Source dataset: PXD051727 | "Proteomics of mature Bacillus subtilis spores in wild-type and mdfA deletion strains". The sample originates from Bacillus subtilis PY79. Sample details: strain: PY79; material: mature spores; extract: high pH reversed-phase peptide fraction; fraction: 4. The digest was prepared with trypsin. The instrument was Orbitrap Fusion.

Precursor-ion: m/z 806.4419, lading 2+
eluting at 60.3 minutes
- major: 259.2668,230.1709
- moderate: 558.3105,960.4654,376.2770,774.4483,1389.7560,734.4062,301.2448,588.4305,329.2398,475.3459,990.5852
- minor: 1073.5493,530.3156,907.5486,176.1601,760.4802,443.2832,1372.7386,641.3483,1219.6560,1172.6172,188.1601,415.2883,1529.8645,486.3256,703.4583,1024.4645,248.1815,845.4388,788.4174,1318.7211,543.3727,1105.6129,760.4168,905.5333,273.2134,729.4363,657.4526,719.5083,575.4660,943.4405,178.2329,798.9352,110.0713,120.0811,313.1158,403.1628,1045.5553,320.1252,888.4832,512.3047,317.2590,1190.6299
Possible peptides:
1. (+229.16)-VNDM(+15.99)FGDIVK(+229.16) - 0.99
Mods: a TMT 6/10/11-plex tag on the N-terminus, oxidation on M4 and a TMT 6/10/11-plex tag on K10; Chemical formula: C66[13C]8H120N14[15N]2O21S; Monoisotopic mass: 1610.8744 Da; Explained intensity: 57%; Backbone bonds with an ion: 9 of 9; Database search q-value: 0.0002; Organism: Bacillus subtilis; Residues whose order the peaks leave open: none
Assigned peaks: [(120.08, "immonium F"), (230.17, "tag ion"), (301.24, "a1"), (320.13, "int. FGD"), (329.24, "b1"), (376.28, "y1"), (415.29, "a2"), (443.28, "b2"), (475.35, "y2"), (530.32, "a3"), (558.31, "b3"), (588.43, "y3"), (641.35, "b4-CH4SO"), (703.46, "y4"), (760.48, "y5"), (774.45, "precursor-CH4SO 2+"), (788.42, "b5-CH4SO"), (845.44, "b6-CH4SO"), (907.55, "y6"), (960.47, "b7-CH4SO"), (990.59, "y7-CH4SO"), (1024.46, "b7"), (1073.55, "b8-CH4SO"), (1105.61, "y8-CH4SO"), (1172.62, "b9-CH4SO"), (1219.66, "y9-CH4SO")]